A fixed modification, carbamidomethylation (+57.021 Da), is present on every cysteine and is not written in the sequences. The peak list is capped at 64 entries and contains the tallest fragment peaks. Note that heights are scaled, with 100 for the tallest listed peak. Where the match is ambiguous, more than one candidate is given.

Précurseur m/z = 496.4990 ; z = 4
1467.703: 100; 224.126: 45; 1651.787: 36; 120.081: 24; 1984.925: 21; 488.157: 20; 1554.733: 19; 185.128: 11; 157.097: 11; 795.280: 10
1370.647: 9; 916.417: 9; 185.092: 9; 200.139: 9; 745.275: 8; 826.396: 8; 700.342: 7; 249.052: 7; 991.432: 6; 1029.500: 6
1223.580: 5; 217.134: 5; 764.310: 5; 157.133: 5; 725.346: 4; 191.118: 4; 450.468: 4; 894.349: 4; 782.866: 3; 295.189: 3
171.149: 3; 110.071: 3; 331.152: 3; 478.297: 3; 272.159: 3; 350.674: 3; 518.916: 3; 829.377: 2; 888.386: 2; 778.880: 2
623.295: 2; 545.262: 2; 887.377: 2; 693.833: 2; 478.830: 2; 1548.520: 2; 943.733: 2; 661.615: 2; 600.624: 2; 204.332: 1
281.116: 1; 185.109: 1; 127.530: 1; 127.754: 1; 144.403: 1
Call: LAFPSPFGHLSEGFSHSR[+10.0083]
Chance of being right: 99%
PTMs: a heavy SILAC label on R18
Molecular formula: C85[13C]6H129N21[15N]4O25
Calculated monoisotopic mass: 1981.9674 Da
Explained intensity: 61%
Neutral mass: 1981.967 Da
Residues whose order the peaks leave open: L1-A2, G8-H9, G13-H16, S17-R18
Identified fragments: 1467.703 y_13, 1651.787 y_15, 120.081 imm(F), 1554.733 y_14, 185.128 b_2, 157.097 int. PS-CO, 1370.647 y_12, 916.417 y_8, 185.092 int. PS, 826.396 y_15²⁺, 700.342 y_6, 1029.500 y_9, 1223.580 y_11, 157.133 a_2, 725.346 y_13-H2O²⁺, 450.468 y_16⁴⁺, 110.071 imm(H), 272.159 y_2, 350.674 y_6²⁺, 518.916 y_14³⁺, 829.377 y_7, 778.880 b_15-H2O²⁺, 623.295 int. PSPFGH

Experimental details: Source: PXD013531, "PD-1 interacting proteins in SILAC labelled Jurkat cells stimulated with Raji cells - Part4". Material from Homo sapiens was analysed. Recorded for this sample: strain: Jurkat T cells with heavy-labelled Raji B cells; material: PD-1-OST affinity-purified complexes from cell lysate; extract: Strep-Tactin affinity purification. The peptides result from digestion with trypsin. Instrument for these spectra: Orbitrap Fusion Lumos. Note that fragments of known charge are reported as if singly charged.